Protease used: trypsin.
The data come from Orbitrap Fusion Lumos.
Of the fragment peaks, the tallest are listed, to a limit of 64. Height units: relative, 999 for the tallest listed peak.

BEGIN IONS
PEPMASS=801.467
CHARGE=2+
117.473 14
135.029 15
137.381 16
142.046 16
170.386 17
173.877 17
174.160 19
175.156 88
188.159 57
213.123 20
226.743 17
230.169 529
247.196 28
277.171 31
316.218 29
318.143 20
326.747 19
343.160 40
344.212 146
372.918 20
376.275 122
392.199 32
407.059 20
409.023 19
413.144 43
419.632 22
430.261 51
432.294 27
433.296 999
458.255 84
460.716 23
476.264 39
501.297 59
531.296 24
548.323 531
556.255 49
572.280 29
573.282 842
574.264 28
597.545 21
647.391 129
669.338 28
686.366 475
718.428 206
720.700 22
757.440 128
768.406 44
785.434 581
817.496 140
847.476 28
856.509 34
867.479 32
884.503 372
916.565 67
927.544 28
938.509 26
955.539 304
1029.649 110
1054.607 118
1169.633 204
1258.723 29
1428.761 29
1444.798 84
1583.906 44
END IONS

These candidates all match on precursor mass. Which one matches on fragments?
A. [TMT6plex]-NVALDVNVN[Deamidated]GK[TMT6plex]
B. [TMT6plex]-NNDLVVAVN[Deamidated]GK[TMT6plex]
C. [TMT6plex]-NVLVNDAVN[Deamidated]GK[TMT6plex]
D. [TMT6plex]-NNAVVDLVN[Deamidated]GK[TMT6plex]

Answer: B

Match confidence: almost certain
Fragment assignments: 230.169 = cleaved tag, 316.218 = a1, 343.160 = internal NDL, 344.212 = b1, 376.275 = y1, 430.261 = a2, 433.296 = y2, 458.255 = b2, 531.296 = y3-NH3, 548.323 = y3, 556.255 = b3-NH3, 573.282 = b3, 647.391 = y4, 669.338 = b4-NH3, 686.366 = b4, 718.428 = y5, 757.440 = a5, 768.406 = b5-NH3, 785.434 = b5, 817.496 = y6, 856.509 = a6, 867.479 = b6-NH3, 884.503 = b6, 916.565 = y7, 927.544 = a7, 938.509 = b7-NH3, 955.539 = b7, 1029.649 = y8, 1054.607 = b8, 1169.633 = b9, 1258.723 = y10